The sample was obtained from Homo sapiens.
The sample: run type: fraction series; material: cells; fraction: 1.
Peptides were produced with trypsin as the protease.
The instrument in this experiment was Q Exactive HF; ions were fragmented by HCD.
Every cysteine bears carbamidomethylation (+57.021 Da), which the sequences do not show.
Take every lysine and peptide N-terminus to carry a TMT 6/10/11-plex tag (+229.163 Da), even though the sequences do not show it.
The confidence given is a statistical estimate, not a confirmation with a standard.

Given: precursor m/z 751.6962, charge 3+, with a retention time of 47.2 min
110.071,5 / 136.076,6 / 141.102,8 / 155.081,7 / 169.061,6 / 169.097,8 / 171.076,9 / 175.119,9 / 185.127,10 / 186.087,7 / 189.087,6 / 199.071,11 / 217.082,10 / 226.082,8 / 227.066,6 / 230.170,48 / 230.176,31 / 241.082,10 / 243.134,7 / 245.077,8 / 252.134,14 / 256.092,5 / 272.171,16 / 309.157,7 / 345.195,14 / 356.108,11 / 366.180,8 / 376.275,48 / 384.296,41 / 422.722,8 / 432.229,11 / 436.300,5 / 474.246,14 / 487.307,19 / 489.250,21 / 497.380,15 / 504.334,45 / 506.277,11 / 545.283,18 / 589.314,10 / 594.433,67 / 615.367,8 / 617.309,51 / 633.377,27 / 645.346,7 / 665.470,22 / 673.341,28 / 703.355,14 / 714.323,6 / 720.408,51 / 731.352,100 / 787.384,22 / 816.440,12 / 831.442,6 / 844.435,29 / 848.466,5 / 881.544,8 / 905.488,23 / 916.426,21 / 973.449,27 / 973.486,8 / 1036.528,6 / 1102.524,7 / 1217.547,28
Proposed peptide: N(deam)SGQNLEEDMGQSEQK
Est. probability: 99%
Mods: deamidation on N1; Chemical formula: C85[13C]8H151N23[15N]2O37S; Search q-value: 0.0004; From protein: GrpE protein homolog 1, mitochondrial (GRPEL1, Q9HAV7); Protein positions: 35-50; Order not shown by the fragments: none
Peak annotations: internal-GQ 186.087, internal-SE-CO 189.087, internal-SE-H2O 199.071, internal-SE 217.082, internal-ED-H2O 227.066, tag ion 230.170, internal-LE 243.134, internal-ED 245.077, b1 345.195, y1 376.275, b2 432.229, y2-NH3 487.307, b3 489.250, y2 504.334, a4 589.314, y3-H2O 615.367, b4 617.309, y3 633.377, a5 703.355, b5-NH3 714.323, y4 720.408, b5 731.352, a6 816.440, y5-NH3 831.442, b6 844.435, y5 848.466, y6 905.488, b7 973.486, y7 1036.528, b8 1102.524, b9 1217.547